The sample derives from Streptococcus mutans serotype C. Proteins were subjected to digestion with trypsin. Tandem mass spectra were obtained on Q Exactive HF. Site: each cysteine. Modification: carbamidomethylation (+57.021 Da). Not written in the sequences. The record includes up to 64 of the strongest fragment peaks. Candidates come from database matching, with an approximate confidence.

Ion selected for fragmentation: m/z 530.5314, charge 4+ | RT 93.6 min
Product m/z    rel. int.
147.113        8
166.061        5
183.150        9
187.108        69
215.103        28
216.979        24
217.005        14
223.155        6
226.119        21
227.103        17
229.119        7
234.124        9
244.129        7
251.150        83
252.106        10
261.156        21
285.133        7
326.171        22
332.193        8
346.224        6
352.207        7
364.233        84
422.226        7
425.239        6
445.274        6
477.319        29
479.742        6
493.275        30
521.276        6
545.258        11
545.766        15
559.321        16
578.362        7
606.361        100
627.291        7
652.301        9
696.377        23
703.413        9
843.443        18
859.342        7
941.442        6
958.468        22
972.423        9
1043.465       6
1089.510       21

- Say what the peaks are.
  y1 at 147.113; y2 at 261.156; y3 at 332.193; y4 at 445.274; y5 at 559.321; y6 at 696.377; y7 at 843.443; y7++ at 422.226; y8 at 958.468; y8++ at 479.742; y9 at 1089.510; y9++ at 545.258; y11++ at 652.301; b2 at 251.150; b3 at 364.233; b4 at 477.319; b5 at 606.361; b6 at 703.413; b6++ at 352.207; y2-NH3 at 244.129; y8-NH3 at 941.442; b3-H2O at 346.224; a2 at 223.155; a5 at 578.362; DV-CO internal at 187.108; DV internal at 215.103; EP internal at 227.103; LD internal at 229.119; HN internal at 252.106; FH internal at 285.133; PLD internal at 326.171; PLDV internal at 425.239; HLIE internal at 493.275

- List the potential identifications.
  IHLIEPLDVMDFHNLANK (prob. 99%)

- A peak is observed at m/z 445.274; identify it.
  The peak at m/z 445.274 belongs to y4, i.e. the last 4 residues (LANK), charge 1+.